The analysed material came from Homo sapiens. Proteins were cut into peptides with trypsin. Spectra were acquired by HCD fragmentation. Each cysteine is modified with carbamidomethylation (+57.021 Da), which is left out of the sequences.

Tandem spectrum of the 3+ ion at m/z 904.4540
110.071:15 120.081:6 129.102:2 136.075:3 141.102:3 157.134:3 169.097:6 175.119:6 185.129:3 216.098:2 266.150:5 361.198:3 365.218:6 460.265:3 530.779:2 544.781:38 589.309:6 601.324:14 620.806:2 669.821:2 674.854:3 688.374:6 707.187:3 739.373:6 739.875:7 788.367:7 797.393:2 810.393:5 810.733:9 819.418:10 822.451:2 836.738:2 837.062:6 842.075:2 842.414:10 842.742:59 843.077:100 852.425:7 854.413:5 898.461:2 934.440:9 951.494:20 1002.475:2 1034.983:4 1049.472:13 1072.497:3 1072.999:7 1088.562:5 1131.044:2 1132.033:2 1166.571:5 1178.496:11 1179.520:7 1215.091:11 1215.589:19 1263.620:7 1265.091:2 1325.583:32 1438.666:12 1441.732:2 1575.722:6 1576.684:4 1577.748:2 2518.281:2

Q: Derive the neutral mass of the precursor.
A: With 1.00728 as the proton mass, (m/z − 1.00728) × 3 = 2710.340 Da.

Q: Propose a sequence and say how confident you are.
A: {"IAPPAVCQSIVHLFEDDMVEVWR": 0.90}

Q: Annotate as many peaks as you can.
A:
* 843.077 = y21³⁺
* 1325.583 = y10
* 1215.589 = y20²⁺
* 110.071 = imm. H
* 1049.472 = y8
* 1438.666 = y11
* 819.418 = y6
* 934.440 = y7
* 1072.999 = y17-H2O²⁺
* 788.367 = y12²⁺
* 589.309 = y4
* 365.218 = int(PPAV)
* 175.119 = y1
* 688.374 = y5
* 120.081 = imm. F
* 1575.722 = y12
* 266.150 = int(APP)
* 185.129 = b2
* 361.198 = y2
* 157.134 = a2
* 460.265 = y3